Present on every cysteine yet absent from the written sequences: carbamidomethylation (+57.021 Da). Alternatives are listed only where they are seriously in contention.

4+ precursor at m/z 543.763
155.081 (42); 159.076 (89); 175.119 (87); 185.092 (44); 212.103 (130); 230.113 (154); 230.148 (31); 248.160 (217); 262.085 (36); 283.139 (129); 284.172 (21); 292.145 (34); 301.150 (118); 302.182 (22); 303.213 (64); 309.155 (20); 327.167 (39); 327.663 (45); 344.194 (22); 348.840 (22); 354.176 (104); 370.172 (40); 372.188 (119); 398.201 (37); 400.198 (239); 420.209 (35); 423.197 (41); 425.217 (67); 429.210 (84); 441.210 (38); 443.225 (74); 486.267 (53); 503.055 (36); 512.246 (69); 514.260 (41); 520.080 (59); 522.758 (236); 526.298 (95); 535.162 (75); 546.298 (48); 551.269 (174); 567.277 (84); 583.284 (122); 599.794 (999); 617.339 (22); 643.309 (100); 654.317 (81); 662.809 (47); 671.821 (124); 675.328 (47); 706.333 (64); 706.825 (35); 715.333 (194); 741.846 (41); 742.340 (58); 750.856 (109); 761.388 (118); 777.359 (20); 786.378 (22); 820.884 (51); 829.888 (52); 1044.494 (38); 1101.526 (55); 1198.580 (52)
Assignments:
175.119 → y1 +R
303.213 → y2 +K
546.298 → y5 +GGE
617.339 → y6 +A
761.388 → y8 +GS
522.758 → y11 2+ +PGE
348.840 → y11 3+
1101.526 → y12 +G
551.269 → y12 2+
1198.580 → y13 +P
599.794 → y13 2+
400.198 → y13 3+
643.309 → y14 2+ +S
429.210 → y14 3+
671.821 → y15 2+ +G
715.333 → y16 2+ +S
750.856 → y17 2+ +A
786.378 → y18 2+ +A
829.888 → y19 2+ +S
230.113 → b3 +AAS
301.150 → b4 +A
372.188 → b5 +A
443.225 → b6 +A
514.260 → b7 +A
662.809 → y15-H2O 2+
706.333 → y16-H2O 2+
706.825 → y16-NH3 2+
741.846 → y17-H2O 2+
742.340 → y17-NH3 2+
820.884 → y19-H2O 2+
212.103 → b3-H2O
283.139 → b4-H2O
354.176 → b5-H2O
425.217 → b6-H2O
583.284 → b8-H2O
654.317 → b9-H2O
344.194 → a5
486.267 → a7
155.081 → internal PG
159.076 → internal AS
185.092 → internal SP
309.155 → internal PGPG
Possible sequences:
1. AASAAAASAASGSPGPGEGSAGGEKR, almost certain, 99%
Modifications: none
Share of listed intensity explained: 80%
Bond coverage: 18 of 25
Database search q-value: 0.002
Termini: one end was not made by the enzyme
Stretches of unproven order: A1-S3, P16-E18, G19-S20, G22-E24

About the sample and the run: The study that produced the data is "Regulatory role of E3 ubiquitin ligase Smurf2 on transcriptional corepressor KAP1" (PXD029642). The sample comes from Homo sapiens. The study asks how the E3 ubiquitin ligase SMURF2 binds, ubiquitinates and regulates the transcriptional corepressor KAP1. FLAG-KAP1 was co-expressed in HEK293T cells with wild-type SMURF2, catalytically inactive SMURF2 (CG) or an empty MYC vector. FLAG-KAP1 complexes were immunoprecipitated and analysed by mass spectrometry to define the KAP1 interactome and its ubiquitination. The sample: strain: HEK293T; material: cells; genotype: FLAG-KAP1 overexpression. Digestion: trypsin. Measured on Q Exactive (HCD).